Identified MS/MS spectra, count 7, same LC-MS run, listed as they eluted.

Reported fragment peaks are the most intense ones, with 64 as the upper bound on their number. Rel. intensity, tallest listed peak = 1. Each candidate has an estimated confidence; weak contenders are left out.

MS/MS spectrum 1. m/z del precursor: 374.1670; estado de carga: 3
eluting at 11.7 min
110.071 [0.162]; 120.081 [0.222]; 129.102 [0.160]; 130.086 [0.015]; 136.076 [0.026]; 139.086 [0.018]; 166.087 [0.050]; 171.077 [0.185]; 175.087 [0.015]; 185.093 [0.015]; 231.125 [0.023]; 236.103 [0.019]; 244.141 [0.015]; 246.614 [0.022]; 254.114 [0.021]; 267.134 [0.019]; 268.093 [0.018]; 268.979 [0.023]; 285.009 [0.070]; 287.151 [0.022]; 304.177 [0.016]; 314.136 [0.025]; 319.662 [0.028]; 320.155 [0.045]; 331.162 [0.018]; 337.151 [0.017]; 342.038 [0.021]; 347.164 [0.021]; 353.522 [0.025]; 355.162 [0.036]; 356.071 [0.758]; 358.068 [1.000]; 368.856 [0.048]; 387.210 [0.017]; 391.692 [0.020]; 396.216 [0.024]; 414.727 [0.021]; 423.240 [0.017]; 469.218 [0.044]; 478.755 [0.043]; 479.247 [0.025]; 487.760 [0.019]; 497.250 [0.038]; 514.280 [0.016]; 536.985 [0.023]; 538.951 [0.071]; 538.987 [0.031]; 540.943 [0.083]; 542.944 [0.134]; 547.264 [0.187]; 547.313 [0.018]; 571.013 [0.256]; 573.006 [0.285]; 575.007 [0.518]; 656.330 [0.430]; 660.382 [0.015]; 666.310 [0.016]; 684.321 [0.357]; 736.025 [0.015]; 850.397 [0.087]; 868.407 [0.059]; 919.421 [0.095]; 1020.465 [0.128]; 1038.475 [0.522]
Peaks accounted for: 304.18 [b(2)] | 547.26 [b(4)] | 684.32 [b(5)] | 868.41 [b(7)] | 287.15 [b(2)-NH3] | 666.31 [b(5)-H2O] | 850.40 [b(7)-H2O] | 469.22 [b(8)-H2O++] | 656.33 [a(5)] | 110.07 [Imm-H] | 120.08 [Imm-F]
Proposed peptide: FRQDHPSSM[Oxidation] [very likely, 95%]
Theoretical neutral mass: 1119.4767 Da
Matched intensity: 24%
Source protein: RNA-binding protein EWS (EWSR1, Q01844)
Residues whose order the peaks leave open: F1-R2, Q3-D4, P6-S7, S8-M9

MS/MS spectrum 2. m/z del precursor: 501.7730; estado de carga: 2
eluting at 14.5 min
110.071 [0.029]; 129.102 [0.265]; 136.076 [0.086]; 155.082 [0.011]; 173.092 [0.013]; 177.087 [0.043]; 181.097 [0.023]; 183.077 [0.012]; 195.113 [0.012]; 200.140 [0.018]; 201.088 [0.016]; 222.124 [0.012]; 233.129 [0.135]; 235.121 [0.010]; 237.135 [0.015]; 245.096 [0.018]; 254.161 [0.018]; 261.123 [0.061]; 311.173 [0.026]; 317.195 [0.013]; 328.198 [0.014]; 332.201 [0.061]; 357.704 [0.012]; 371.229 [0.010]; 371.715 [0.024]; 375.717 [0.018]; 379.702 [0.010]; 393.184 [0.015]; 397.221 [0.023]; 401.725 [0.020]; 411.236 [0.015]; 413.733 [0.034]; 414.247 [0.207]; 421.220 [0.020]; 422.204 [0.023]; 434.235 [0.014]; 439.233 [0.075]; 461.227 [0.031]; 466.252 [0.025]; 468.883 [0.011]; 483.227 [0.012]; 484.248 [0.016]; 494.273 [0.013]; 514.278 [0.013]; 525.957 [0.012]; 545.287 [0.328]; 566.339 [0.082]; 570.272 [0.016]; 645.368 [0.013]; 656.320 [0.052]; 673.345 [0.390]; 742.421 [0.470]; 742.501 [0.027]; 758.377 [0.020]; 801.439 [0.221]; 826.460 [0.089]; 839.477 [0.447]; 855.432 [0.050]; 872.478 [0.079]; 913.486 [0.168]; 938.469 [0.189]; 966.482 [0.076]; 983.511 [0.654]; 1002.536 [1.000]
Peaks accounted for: 177.09 [y(2)] | 645.37 [y(6)] | 742.42 [y(7)] | 371.72 [y(7)++] | 839.48 [y(8)] | 261.12 [b(2)] | 514.28 [b(4)] | 826.46 [b(7)] | 413.73 [b(7)++] | 913.49 [b(8)] | 411.24 [y(8)-H2O++] | 233.13 [a(2)] | 1002.54 [prec] | 566.34 [internal-PRSPK] | 136.08 [Imm-Y]
Proposed peptide: YPPRSPKSA [near certain, 99%]
Theoretical neutral mass: 1001.5294 Da
Matched intensity: 45%
Source protein: Ataxin-2-like protein (ATXN2L, Q8WWM7)
Residues whose order the peaks leave open: S5-K7

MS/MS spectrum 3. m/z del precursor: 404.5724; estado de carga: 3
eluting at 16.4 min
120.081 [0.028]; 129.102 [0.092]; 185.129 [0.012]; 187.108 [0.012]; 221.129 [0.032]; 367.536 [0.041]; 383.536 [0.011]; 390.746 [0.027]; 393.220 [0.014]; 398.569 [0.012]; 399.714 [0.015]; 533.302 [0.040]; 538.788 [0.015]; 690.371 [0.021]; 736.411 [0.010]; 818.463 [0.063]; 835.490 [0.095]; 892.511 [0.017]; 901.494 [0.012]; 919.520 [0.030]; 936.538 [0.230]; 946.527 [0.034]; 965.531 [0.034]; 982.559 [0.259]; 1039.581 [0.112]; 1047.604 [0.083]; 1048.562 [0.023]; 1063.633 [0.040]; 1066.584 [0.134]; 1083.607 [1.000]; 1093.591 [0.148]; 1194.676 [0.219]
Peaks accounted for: 835.49 [y(6)] | 982.56 [y(7)] | 1083.61 [y(8)] | 690.37 [y(5)-NH3] | 818.46 [y(6)-NH3] | 965.53 [y(7)-NH3] | 1066.58 [y(8)-NH3] | 533.30 [y(8)-H2O++] | 398.57 [prec-H2O+++] | 120.08 [Imm-F]
Proposed peptide: KTFKQRRTF [very likely, 90%]
Theoretical neutral mass: 1210.6935 Da
Matched intensity: 58%
Residues whose order the peaks leave open: K4-F9

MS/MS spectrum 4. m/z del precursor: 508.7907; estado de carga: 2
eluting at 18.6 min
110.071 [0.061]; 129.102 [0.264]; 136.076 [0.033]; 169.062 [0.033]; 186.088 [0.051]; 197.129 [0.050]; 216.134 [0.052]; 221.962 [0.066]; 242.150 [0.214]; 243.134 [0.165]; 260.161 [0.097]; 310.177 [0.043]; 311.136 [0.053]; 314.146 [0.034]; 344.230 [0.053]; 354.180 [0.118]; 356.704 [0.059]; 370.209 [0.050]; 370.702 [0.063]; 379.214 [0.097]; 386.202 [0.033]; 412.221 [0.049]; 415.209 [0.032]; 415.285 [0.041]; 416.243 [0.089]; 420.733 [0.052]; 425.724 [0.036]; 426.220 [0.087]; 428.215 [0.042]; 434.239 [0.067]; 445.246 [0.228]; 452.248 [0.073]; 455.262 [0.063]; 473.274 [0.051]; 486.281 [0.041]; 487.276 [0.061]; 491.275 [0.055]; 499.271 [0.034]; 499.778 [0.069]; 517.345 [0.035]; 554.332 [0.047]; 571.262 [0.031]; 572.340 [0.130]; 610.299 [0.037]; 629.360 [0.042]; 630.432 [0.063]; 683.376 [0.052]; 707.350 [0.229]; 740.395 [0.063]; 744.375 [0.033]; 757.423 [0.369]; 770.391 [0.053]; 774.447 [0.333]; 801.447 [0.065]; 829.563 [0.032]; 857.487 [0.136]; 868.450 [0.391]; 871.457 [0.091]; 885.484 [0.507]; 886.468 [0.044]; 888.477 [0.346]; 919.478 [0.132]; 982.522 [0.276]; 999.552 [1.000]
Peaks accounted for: 260.16 [y(2)] | 445.25 [y(4)] | 801.45 [y(7)] | 888.48 [y(8)] | 216.13 [b(2)] | 344.23 [b(3)] | 473.27 [b(4)] | 572.34 [b(5)] | 629.36 [b(6)] | 757.42 [b(7)] | 379.21 [b(7)++] | 885.48 [b(8)] | 242.15 [y(2)-H2O] | 243.13 [y(2)-NH3] | 428.22 [y(4)-NH3] | 871.46 [y(8)-NH3] | 455.26 [b(4)-H2O] | 554.33 [b(5)-H2O] | 740.40 [b(7)-NH3] | 370.21 [b(7)-H2O++] | 370.70 [b(7)-NH3++] | 868.45 [b(8)-NH3] | 434.24 [b(8)-H2O++] | 857.49 [a(8)] | 186.09 [internal-GQ] | 314.15 [internal-GQQ]
Proposed peptide: KSKEVGQQL [near certain, 99%]
Theoretical neutral mass: 1015.5662 Da
Matched intensity: 48%
Residues whose order the peaks leave open: none

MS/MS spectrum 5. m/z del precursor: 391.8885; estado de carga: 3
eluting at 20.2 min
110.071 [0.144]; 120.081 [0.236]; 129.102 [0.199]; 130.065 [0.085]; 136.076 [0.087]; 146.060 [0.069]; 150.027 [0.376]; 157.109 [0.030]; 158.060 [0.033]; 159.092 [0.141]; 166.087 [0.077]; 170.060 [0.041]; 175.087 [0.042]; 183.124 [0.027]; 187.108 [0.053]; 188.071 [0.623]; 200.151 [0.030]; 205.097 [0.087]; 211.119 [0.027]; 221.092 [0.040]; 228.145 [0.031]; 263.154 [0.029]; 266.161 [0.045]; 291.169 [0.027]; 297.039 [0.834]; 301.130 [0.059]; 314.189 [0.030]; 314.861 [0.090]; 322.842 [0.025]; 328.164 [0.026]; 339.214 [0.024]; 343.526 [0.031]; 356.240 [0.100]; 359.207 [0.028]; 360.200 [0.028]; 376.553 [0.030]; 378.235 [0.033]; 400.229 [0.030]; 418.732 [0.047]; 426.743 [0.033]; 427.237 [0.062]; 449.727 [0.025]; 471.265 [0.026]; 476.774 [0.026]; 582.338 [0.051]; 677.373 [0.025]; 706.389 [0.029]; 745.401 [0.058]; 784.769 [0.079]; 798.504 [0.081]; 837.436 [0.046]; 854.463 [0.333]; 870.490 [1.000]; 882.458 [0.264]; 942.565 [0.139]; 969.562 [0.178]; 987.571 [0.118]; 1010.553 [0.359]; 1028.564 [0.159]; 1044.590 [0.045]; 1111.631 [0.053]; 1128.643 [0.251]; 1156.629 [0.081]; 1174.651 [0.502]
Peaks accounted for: 205.10 [y(1)] | 228.15 [b(2)] | 356.24 [b(3)] | 471.27 [b(4)] | 314.19 [b(5)++] | 378.24 [b(6)++] | 870.49 [b(7)] | 969.56 [b(8)] | 211.12 [b(2)-NH3] | 339.21 [b(3)-NH3] | 426.74 [b(7)-H2O++] | 427.24 [b(7)-NH3++] | 476.77 [b(8)-NH3++] | 200.15 [a(2)] | 400.23 [internal-KDR] | 159.09 [Imm-W]
Proposed peptide: RAKDRKDVW [near certain, 99%]
Theoretical neutral mass: 1172.6414 Da
Matched intensity: 23%
Source protein: AT-rich interactive domain-containing protein 4B (ARID4B, Q4LE39)
Residues whose order the peaks leave open: R1-A2

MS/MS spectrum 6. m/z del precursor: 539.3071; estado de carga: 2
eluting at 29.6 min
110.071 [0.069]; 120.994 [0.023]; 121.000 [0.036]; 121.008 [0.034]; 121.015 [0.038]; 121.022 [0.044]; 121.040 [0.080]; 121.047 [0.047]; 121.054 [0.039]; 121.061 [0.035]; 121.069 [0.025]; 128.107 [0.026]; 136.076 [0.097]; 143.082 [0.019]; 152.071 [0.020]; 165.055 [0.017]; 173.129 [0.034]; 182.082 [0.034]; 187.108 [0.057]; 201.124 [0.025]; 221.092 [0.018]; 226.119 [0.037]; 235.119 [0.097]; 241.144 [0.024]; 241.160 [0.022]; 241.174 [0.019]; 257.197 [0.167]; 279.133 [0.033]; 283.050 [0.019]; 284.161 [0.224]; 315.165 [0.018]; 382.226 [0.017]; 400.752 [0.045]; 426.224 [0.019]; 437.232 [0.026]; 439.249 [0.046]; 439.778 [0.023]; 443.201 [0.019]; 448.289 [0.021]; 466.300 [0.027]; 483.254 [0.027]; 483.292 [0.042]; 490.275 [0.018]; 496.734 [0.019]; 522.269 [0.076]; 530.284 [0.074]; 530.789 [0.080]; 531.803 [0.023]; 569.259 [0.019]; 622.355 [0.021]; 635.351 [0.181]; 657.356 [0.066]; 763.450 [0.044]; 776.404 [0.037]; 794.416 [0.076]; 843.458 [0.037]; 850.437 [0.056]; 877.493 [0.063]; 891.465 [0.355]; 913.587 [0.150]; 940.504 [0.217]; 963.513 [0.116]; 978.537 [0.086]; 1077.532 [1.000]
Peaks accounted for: 182.08 [y(1)] | 279.13 [y(2)] | 522.27 [y(4)] | 635.35 [y(5)] | 763.45 [y(6)] | 382.23 [y(6)++] | 877.49 [y(7)] | 439.25 [y(7)++] | 978.54 [y(8)] | 201.12 [b(2)] | 315.17 [b(3)] | 173.13 [a(2)] | 530.79 [prec-NH3++] | 136.08 [Imm-Y]
Proposed peptide: VTNKISRPY [near certain, 99%]
Theoretical neutral mass: 1076.5978 Da
Matched intensity: 18%
Source protein: Cyclic AMP-responsive element-binding protein 3-like protein 1 (CREB3L1, Q96BA8)
Residues whose order the peaks leave open: S6-R7

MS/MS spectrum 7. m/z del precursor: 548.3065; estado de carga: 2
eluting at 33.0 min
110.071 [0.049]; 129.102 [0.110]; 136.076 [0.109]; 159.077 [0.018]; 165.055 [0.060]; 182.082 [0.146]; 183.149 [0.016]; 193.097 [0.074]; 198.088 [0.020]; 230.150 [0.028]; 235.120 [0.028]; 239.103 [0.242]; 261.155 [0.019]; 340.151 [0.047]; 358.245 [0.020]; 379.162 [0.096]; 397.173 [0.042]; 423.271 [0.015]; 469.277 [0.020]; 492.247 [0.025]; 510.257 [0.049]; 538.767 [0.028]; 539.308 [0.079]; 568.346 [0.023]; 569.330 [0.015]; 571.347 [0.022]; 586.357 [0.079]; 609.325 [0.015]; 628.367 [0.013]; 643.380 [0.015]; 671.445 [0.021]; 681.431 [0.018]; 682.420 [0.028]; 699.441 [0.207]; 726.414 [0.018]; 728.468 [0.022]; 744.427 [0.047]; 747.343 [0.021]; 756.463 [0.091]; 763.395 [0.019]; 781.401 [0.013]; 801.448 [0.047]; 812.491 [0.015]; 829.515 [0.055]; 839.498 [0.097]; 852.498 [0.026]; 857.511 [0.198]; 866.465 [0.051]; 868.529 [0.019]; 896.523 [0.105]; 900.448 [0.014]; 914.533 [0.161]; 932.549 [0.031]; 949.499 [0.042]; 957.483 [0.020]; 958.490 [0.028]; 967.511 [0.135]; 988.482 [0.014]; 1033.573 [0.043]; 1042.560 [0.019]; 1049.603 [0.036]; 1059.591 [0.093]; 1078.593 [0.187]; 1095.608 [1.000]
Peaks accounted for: 182.08 [y(1)] | 239.10 [y(2)] | 340.15 [y(3)] | 397.17 [y(4)] | 510.26 [y(5)] | 609.33 [y(6)] | 866.47 [y(8)] | 967.51 [y(9)] | 230.15 [b(2)] | 358.25 [b(3)] | 586.36 [b(5)] | 699.44 [b(6)] | 756.46 [b(7)] | 857.51 [b(8)] | 914.53 [b(9)] | 379.16 [y(4)-H2O] | 492.25 [y(5)-H2O] | 949.50 [y(9)-H2O] | 469.28 [b(4)-H2O] | 568.35 [b(5)-H2O] | 569.33 [b(5)-NH3] | 681.43 [b(6)-H2O] | 682.42 [b(6)-NH3] | 839.50 [b(8)-H2O] | 896.52 [b(9)-H2O] | 671.45 [a(6)] | 728.47 [a(7)] | 829.52 [a(8)] | 1095.61 [prec] | 159.08 [internal-GT] | 136.08 [Imm-Y]
Proposed peptide: KTKEVIGTGY [near certain, 99%]
Theoretical neutral mass: 1094.5972 Da
Matched intensity: 72%
Source protein: Protein canopy homolog 3 (CNPY3, Q9BT09)
Residues whose order the peaks leave open: none

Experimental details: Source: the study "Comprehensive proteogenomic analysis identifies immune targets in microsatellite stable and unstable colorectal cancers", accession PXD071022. The material is from Homo sapiens. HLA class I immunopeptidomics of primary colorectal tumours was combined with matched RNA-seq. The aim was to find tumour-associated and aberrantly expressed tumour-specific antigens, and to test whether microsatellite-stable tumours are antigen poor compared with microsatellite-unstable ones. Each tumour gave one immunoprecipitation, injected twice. The sample: material: primary tumor tissue (colon); clinical group: colorectal adenocarcinoma; extract: HLA class I peptides (W6/32 immunoprecipitation). No protease was added before measurement. The instrument in this experiment was Orbitrap Ascend.